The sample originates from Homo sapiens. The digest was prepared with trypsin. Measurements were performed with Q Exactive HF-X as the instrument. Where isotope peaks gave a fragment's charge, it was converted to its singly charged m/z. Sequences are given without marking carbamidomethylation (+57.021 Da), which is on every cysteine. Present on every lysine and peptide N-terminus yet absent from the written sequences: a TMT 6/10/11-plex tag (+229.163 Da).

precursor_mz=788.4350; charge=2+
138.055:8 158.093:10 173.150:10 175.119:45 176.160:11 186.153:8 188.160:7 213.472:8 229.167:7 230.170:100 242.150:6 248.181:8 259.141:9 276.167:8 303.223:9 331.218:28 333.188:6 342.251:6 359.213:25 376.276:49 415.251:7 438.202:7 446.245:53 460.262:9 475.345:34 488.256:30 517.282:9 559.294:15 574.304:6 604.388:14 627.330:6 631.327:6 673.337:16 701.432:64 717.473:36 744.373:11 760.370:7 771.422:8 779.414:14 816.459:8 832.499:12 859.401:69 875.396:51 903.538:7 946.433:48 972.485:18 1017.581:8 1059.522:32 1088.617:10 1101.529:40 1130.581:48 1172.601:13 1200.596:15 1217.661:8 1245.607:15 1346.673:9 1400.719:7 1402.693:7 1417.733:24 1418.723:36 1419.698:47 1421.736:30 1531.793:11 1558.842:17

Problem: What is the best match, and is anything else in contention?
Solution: EEANADLEVK [0.99]

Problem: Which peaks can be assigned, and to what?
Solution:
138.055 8 unknown
158.093 10 unknown
173.150 10 unknown
175.119 45 unknown
176.160 11 unknown
186.153 8 unknown
188.160 7 unknown
213.472 8 unknown
229.167 7 unknown
230.170 100 intact tag
242.150 6 unknown
248.181 8 unknown
259.141 9 unknown
276.167 8 unknown
303.223 9 unknown
331.218 28 a1
333.188 6 unknown
342.251 6 unknown
359.213 25 b1
376.276 49 y1
415.251 7 unknown
438.202 7 unknown
446.245 53 unknown
460.262 9 a2
475.345 34 y2
488.256 30 b2
517.282 9 unknown
559.294 15 b3
574.304 6 unknown
604.388 14 y3
627.330 6 unknown
631.327 6 unknown
673.337 16 b4
701.432 64 unknown
717.473 36 y4
744.373 11 b5
760.370 7 unknown
771.422 8 unknown
779.414 14 unknown
816.459 8 unknown
832.499 12 y5
859.401 69 b6
875.396 51 unknown
903.538 7 y6
946.433 48 unknown
972.485 18 b7
1017.581 8 y7
1059.522 32 unknown
1088.617 10 y8
1101.529 40 b8
1130.581 48 unknown
1172.601 13 a9
1200.596 15 b9
1217.661 8 y9
1245.607 15 unknown
1346.673 9 unknown
1400.719 7 unknown
1402.693 7 unknown
1417.733 24 unknown
1418.723 36 unknown
1419.698 47 unknown
1421.736 30 unknown
1531.793 11 unknown
1558.842 17 unknown

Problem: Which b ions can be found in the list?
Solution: b1, b2, b3, b4, b5, b6, b7, b8 and b9.

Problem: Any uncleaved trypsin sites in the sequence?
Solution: There are none.